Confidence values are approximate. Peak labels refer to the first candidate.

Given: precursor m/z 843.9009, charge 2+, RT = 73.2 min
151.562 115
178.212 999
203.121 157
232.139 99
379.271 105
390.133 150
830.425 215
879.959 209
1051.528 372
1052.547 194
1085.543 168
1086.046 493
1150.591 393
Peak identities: y2 at 232.139 | b3 at 390.133 | y7 at 1051.528 | y8 at 1150.591
Suggested sequence: MEEFVYK[GG]VWEGR (confidence 90%)
PTMs: a diglycine remnant of ubiquitin on K7
Molecular formula: C77H111N19O22S
Calculated monoisotopic mass: 1685.7872 Da
Share of listed intensity explained: 28%
Bonds covered: 4 of 11
Protein: Adiponectin receptor protein 1 (ADIPOR1, Q96A54)
Residues: 80-91
Organism: Homo sapiens
Observed mass: 1685.787 Da

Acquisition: The origin of the sample is Homo sapiens. The sample: strain: HEK293T; material: cells; genotype: mysterin RING finger and ATPase mutant (H4014N/K2426A/K2775A) overexpression; extract: K-ε-GG ubiquitin remnant peptide enrichment. The protein sample was treated with trypsin for digestion. Tandem mass spectra were obtained on Orbitrap Fusion Lumos by means of HCD fragmentation.